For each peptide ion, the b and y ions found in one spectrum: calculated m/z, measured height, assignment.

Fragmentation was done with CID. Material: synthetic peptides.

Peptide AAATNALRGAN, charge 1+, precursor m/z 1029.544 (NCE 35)
```
417.220 (2) y4+
429.209 (2) b5+
500.246 (6) b6+
530.305 (3) y5+
601.342 (7) y6+
613.330 (5) b7+
715.385 (4) y7+
769.432 (100) b8+
816.432 (1) y8+
826.453 (14) b9+
887.469 (6) y9+
897.490 (73) b10+
958.506 (2) y10+
```

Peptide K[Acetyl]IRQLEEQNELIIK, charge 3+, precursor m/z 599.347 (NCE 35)
```
243.686 (2) y4++
260.197 (30) y2+
284.197 (9) b2+
341.224 (14) b5++
365.229 (2) y6++
373.281 (22) y3+
405.745 (74) b6++
429.258 (10) y7++
440.298 (6) b3+
470.267 (71) b7++
486.365 (25) y4+
493.779 (14) y8++
534.296 (61) b8++
558.301 (3) y9++
568.357 (19) b4+
591.317 (17) b9++
615.408 (26) y5+
655.839 (36) b10++
678.872 (2) y11++
681.441 (32) b5+
712.381 (47) b11++
729.451 (66) y6+
756.923 (33) y12++
768.923 (100) b12++
810.483 (51) b6+
813.465 (2) y13++
825.465 (60) b13++
857.509 (43) y7+
939.526 (18) b7+
986.552 (46) y8+
1067.584 (3) b8+
1115.594 (10) y9+
```

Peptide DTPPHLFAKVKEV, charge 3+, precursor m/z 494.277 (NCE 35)
```
217.082 (7) b2+
467.292 (3) y8++
474.292 (23) y4+
535.821 (3) y9++
584.348 (11) y10++
632.874 (100) y11++
673.424 (2) y6+
682.372 (4) b12++
683.398 (3) y12++
```

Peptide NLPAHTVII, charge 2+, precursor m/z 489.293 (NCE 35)
```
228.134 (29) b2+
245.186 (24) y2+
317.669 (1) b6++
325.187 (1) b3+
344.254 (3) y3+
367.203 (15) b7++
375.729 (27) y7++
396.224 (3) b4+
423.745 (77) b8++
432.271 (24) y8++
445.302 (17) y4+
533.283 (1) b5+
634.331 (1) b6+
733.399 (44) b7+
750.451 (100) y7+
846.483 (65) b8+
863.535 (3) y8+
```

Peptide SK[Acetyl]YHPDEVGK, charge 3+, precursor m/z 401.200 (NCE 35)
```
147.113 (2) y1+
258.145 (17) b2+
279.637 (4) b4++
303.203 (4) y3+
322.666 (47) y6++
385.677 (5) b6++
391.196 (7) y7++
421.208 (1) b3+
432.245 (2) y4+
450.198 (4) b7++
472.727 (100) y8++
499.733 (3) b8++
528.243 (3) b9++
547.272 (2) y5+
558.267 (26) b4+
644.325 (23) y6+
```

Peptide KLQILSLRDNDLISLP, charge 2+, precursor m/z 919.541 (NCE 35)
```
596.413 (1) b5+
648.867 (1) b11++
705.409 (3) b12++
761.951 (18) b13++
796.529 (10) b7+
805.467 (11) b14++
855.493 (1) y15++
862.009 (100) b15++
1067.657 (1) b9+
1242.669 (1) y11+
1296.727 (1) b11+
1409.811 (1) b12+
1522.895 (1) b13+
```

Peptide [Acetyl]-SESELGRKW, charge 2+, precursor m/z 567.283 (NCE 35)
```
205.097 (9) y1+
259.092 (9) b2+
273.661 (2) y4++
330.203 (13) y5++
333.192 (18) y2+
346.124 (8) b3+
394.724 (13) y6++
401.190 (5) b7++
438.240 (60) y7++
465.238 (17) b8++
475.167 (57) b4+
489.293 (27) y3+
502.762 (74) y8++
546.315 (100) y4+
588.251 (4) b5+
645.273 (10) b6+
659.399 (83) y5+
788.441 (17) y6+
801.374 (23) b7+
875.473 (19) y7+
929.469 (27) b8+
1004.516 (4) y8+
```

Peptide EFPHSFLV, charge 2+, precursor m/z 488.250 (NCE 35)
```
231.170 (16) y2+
277.118 (5) b2+
350.195 (6) y6++
373.169 (2) b6++
374.171 (2) b3+
423.729 (1) y7++
429.711 (100) b7++
465.271 (12) y4+
511.230 (1) b4+
602.330 (1) y5+
699.382 (18) y6+
745.330 (5) b6+
858.414 (27) b7+
```

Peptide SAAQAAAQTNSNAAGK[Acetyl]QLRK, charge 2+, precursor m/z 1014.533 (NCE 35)
```
358.172 (2) b4+
416.298 (9) y3+
429.209 (8) b5+
500.246 (13) b6+
544.357 (28) y4+
571.283 (7) b7+
614.841 (3) y11++
665.365 (6) y12++
699.342 (5) b8+
714.462 (21) y5+
729.395 (6) y13++
764.913 (16) y14++
771.484 (69) y6+
800.390 (39) b9+
835.950 (38) y16++
842.521 (46) y7+
863.429 (8) b18++
899.980 (14) y17++
913.558 (40) y8+
914.433 (7) b10+
935.498 (51) y18++
941.480 (8) b19++
971.017 (13) y19++
1001.465 (7) b11+
1027.601 (30) y9+
1114.633 (37) y10+
1115.508 (20) b12+
1186.545 (15) b13+
1228.676 (56) y11+
1257.582 (5) b14+
1314.603 (2) b15+
1329.723 (100) y12+
1457.782 (74) y13+
1484.709 (11) b16+
1528.819 (63) y14+
1599.856 (26) y15+
1670.893 (12) y16+
1725.851 (3) b18+
1798.952 (2) y17+
```

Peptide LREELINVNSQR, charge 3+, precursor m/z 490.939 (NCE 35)
```
175.119 (3) y1+
252.630 (4) y4++
270.192 (3) b2+
302.164 (12) y5++
303.178 (5) y2+
321.184 (2) b5++
359.186 (47) y6++
377.727 (51) b6++
390.210 (26) y3+
399.235 (2) b3+
415.728 (9) y7++
434.748 (41) b7++
472.270 (3) y8++
484.282 (75) b8++
504.252 (100) y4+
528.278 (2) b4+
541.304 (22) b9++
584.820 (10) b10++
603.321 (27) y5+
641.362 (31) b5+
648.849 (8) b11++
679.363 (4) y11++
717.364 (44) y6+
754.446 (41) b6+
868.489 (16) b7+
967.557 (4) b8+
```

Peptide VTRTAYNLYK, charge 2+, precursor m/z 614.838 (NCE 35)
```
310.176 (29) y2+
357.224 (4) b3+
403.711 (3) b7++
423.260 (6) y3+
458.272 (1) b4+
460.253 (8) b8++
514.780 (3) y8++
529.309 (6) b5+
537.303 (5) y4+
541.785 (2) b9++
565.304 (3) y9++
692.373 (11) b6+
700.366 (5) y5+
771.404 (3) y6+
806.416 (33) b7+
872.451 (9) y7+
919.500 (100) b8+
1028.552 (2) y8+
1082.563 (70) b9+
```

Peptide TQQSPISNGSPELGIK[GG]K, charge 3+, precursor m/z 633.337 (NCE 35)
```
195.129 (4) y2++
230.114 (24) b2+
336.724 (2) y5++
358.172 (7) b3+
389.251 (6) y2+
445.204 (9) b4+
449.771 (65) y7++
493.287 (6) y8++
502.335 (5) y3+
521.798 (5) y9++
542.257 (3) b5+
559.356 (24) y4+
578.820 (5) y10++
622.336 (56) y11++
655.341 (6) b6+
672.440 (10) y5+
678.878 (1) y12++
727.404 (48) y13++
742.373 (2) b7+
770.920 (48) y14++
801.483 (4) y6+
834.949 (100) y15++
856.416 (2) b8+
876.450 (2) b16++
898.536 (46) y7+
913.437 (3) b9+
985.568 (3) y8+
1000.469 (10) b10+
1042.589 (3) y9+
1226.565 (2) b12+
```